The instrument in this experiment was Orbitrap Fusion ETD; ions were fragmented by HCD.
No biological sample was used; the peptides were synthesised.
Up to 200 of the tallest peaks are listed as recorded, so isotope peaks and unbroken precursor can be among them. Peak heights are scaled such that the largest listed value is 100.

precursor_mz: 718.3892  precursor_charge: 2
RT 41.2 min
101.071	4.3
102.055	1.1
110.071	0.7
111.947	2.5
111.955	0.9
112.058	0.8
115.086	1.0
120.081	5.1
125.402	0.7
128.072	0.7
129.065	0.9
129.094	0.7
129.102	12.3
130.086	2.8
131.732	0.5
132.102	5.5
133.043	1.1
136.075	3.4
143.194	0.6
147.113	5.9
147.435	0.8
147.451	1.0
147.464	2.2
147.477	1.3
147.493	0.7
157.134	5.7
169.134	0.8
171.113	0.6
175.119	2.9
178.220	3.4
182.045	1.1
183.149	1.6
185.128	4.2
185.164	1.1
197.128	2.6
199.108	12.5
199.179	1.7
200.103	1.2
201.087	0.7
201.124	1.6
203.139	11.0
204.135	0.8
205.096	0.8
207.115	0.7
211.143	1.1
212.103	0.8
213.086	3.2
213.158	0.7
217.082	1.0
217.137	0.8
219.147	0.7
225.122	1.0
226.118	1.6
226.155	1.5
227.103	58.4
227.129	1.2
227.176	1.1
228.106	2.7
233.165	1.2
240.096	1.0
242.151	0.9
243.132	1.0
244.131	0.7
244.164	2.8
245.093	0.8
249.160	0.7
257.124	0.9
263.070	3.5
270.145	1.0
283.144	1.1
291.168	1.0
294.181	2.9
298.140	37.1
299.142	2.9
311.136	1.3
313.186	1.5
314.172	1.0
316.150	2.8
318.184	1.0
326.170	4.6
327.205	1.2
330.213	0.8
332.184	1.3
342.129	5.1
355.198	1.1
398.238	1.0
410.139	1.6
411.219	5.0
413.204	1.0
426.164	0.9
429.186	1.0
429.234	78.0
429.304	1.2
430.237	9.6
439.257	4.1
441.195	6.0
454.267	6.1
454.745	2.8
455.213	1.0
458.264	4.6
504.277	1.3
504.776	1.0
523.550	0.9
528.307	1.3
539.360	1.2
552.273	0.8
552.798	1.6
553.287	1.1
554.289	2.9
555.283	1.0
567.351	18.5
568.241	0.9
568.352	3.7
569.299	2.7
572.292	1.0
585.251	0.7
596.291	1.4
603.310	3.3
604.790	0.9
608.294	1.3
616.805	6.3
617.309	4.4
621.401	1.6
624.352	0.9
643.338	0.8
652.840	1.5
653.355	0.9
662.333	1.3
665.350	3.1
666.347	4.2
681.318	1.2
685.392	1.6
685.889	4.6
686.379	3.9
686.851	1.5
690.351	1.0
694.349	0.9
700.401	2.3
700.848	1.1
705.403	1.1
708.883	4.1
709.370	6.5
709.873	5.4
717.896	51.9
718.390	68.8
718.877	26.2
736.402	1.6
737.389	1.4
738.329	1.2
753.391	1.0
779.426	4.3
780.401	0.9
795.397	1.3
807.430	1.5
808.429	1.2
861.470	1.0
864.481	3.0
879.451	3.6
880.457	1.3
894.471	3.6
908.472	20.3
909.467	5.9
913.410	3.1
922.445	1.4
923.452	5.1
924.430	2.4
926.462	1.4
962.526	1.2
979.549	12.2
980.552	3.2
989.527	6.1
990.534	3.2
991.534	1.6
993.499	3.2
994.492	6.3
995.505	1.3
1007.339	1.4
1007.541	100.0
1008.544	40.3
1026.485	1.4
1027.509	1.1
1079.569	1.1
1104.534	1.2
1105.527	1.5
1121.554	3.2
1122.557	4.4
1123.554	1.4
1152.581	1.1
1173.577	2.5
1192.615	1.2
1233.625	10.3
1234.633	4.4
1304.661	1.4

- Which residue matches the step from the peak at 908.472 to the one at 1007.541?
  They sit 99.069 apart, and that matches valine (V) (residue mass 99.068).

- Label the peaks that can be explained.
  132.10 = y1, 203.14 = y2, 332.18 = y3, 429.23 = y4, 528.31 = y5, 226.16 = b2, 355.20 = b3, 454.27 = b4, 567.35 = b5, 779.43 = b7, 908.47 = b8, 454.75 = b8^2, 1007.54 = b9, 504.28 = b9^2, 552.80 = b10^2, 652.84 = b12^2, 185.13 = y2-H2O, 314.17 = y3-H2O, 411.22 = y4-H2O, 1192.62 = y11-H2O, 989.53 = b9-H2O, 327.21 = a3, 539.36 = a5, 979.55 = a9, 718.39 = prec^2, 169.13 = internal VP-CO, 183.15 = internal LP-CO, 185.16 = internal VL-CO, 197.13 = internal VP, 199.11 = internal PE-CO, 201.09 = internal EA, 211.14 = internal LP, 213.09 = internal PD, 213.16 = internal VL, 227.10 = internal PE, 298.14 = internal PEA, 326.17 = internal PEV, 342.13 = internal PDE, 439.26 = internal PEVL, 441.20 = internal PDEV, 455.21 = internal LPDE, 102.06 = imm E, 228.11 = internal PE isotope, 299.14 = internal PEA isotope, 430.24 = y4 isotope, 504.78 = b9^2 isotope, 568.35 = b5 isotope, 909.47 = b8 isotope, 980.55 = a9 isotope, 990.53 = b9-H2O isotope, 991.53 = b9-H2O 2nd isotope, 1008.54 = b9 isotope

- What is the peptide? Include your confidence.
  1) KPEVLPDEVPEAL	0.99

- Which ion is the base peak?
  That's b9 at m/z 1007.541, in other words the first 9 residues (KPEVLPDEV), charge 1+.

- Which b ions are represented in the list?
  b2, b3, b4, b5, b7, b8, b9, b10 and b12.

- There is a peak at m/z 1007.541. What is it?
  m/z 1007.541 is b9: the first 9 residues (KPEVLPDEV), charge 1+.